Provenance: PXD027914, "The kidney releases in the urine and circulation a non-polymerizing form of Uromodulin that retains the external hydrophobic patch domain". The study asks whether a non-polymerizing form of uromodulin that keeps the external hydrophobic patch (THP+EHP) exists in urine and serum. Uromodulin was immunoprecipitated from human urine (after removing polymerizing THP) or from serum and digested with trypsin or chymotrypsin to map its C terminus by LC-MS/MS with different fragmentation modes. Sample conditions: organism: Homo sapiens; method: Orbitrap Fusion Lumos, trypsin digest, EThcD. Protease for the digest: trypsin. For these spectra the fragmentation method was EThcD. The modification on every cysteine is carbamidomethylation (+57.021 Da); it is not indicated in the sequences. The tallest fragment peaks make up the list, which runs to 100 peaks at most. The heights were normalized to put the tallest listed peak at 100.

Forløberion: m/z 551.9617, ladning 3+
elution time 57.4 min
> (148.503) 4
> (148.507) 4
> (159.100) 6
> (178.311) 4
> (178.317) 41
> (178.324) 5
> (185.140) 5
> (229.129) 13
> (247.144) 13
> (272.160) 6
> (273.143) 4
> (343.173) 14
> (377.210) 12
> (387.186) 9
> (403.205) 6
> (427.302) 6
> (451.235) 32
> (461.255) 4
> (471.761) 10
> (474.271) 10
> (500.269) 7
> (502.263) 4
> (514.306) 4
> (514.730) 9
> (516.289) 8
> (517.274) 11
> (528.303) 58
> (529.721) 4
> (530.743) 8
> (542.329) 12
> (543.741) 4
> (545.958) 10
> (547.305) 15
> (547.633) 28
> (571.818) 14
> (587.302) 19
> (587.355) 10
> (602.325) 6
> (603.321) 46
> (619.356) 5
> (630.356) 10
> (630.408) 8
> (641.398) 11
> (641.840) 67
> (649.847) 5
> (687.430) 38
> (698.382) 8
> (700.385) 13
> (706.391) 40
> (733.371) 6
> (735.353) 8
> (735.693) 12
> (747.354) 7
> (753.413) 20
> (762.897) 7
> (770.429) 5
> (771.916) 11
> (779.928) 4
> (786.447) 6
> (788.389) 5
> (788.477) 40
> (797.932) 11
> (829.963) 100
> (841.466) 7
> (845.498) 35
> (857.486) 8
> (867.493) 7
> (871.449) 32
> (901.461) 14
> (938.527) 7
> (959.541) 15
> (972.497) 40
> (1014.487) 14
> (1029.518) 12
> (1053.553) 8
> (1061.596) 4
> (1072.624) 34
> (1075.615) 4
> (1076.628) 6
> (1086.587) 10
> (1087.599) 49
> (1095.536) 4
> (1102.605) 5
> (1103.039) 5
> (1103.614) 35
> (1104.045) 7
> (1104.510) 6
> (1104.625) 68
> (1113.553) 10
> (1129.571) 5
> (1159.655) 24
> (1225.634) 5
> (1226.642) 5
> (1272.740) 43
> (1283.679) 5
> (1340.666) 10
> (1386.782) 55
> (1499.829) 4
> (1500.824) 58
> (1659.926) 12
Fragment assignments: y(7) 733.371, y(9) 901.461, y(9)^2 451.235, y(11) 1129.571, z(6) 602.325, z(8) 788.389, z(10) 1014.487, z(11) 1113.553, b(7) 753.413, b(7)^2 377.210, b(9)^2 461.255, c(4) 427.302, c(5) 542.329, c(6) 641.398, c(8) 867.493, c(9) 938.527, c(10) 1053.553, c(12) 1225.634, c(13) 1340.666, c(15)^2 762.897, y(5)-17 500.269, prec-18^3 545.958, c(12) M+1 1226.642
Plausible peptides:
1) KPAIDVEPADTADLAK, probability 90%
Formula: C72H120N18O26 | Explained intensity: 14% | Bonds covered: 10 of 15 | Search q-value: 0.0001 | Measured neutral mass: 1652.863 Da